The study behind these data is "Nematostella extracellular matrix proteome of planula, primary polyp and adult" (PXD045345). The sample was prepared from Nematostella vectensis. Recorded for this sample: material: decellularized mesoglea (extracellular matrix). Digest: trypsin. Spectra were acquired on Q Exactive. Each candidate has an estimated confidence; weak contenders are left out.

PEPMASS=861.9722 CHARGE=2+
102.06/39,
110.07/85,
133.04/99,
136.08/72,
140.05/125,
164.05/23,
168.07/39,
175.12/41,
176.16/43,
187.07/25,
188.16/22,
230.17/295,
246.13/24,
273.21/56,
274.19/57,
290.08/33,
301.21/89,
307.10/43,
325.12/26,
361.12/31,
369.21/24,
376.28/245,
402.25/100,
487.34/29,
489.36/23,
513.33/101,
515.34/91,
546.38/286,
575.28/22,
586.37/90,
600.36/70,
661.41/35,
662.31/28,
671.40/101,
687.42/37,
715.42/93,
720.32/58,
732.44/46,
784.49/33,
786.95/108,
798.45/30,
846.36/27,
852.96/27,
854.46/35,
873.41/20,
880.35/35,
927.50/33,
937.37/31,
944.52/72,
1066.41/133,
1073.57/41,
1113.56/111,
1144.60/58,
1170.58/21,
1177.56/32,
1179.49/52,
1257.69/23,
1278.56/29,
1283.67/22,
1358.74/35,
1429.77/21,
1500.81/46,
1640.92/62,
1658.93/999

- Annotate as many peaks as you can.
    376.28 y1
  489.36 y2
  546.38 y3
  661.41 y4
  732.44 y5
  301.21 b1
  402.25 b2
  515.34 b3
  586.37 b4
  715.42 b5
  1177.56 b9
  944.52 y7-CH4SO
  1073.57 y8-CH4SO
  1144.60 y9-CH4SO
  1257.69 y10-CH4SO
  1358.74 y11-CH4SO
  798.45 b6-CH4SO
  927.50 b7-CH4SO
  1113.56 b9-CH4SO
  1170.58 b10-CH4SO
  1283.67 b11-CH4SO
  273.21 a1
  487.34 a3
  687.42 a5
  852.96 precursor-H2O++
  102.06 E immonium
  230.17 cleaved tag

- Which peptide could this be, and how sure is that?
  (tmt)-ATLAEM(ox)EADGLK(tmt)
Chance of being right: 99%

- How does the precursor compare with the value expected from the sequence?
  From the calculated m/z, 861.9710, an error of +1.3 ppm follows.